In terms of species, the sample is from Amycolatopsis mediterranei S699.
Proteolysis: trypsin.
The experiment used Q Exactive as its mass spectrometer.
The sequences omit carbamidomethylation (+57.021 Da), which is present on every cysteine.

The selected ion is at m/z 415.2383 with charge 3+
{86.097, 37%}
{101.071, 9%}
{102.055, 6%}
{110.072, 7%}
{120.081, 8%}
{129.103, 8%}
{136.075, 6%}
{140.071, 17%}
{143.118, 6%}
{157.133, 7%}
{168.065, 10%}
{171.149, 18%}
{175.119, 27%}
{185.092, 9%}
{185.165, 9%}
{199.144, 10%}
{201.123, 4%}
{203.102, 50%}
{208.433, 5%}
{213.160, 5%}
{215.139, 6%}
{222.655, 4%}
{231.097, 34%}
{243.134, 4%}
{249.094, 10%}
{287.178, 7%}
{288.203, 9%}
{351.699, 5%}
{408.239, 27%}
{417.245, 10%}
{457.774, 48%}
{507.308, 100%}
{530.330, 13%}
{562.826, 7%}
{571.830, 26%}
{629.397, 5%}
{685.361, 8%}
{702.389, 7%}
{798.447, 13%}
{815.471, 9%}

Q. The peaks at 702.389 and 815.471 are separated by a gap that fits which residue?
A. Gap of 113.082 observed, consistent with residue mass 113.084 for leucine or isoleucine (L/I).

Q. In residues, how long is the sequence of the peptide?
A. 10 residues in total.

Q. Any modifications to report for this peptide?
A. Negative.

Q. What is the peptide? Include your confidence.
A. TEVVLEEIRR
ID confidence: very strong, 99%
Competing matches: none

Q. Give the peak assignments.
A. y1 = 175.119 | y3++ = 222.655 | y4++ = 287.178 | y5 = 702.389 | y5++ = 351.699 | y6 = 815.471 | y6++ = 408.239 | y7++ = 457.774 | y8++ = 507.308 | y9++ = 571.830 | b2 = 231.097 | y5-NH3 = 685.361 | y6-NH3 = 798.447 | y9-H2O++ = 562.826 | a2 = 203.102 | internal VV-CO = 171.149 | internal VL-CO = 185.165 | internal VV = 199.144 | internal VL = 213.160 | internal LE-CO = 215.139 | internal LE = 243.134 | imm. L/I = 86.097 | imm. E = 102.055

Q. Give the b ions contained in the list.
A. b2.

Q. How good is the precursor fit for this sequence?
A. The theoretical m/z is 415.2383, which gives an error of -0.1 ppm.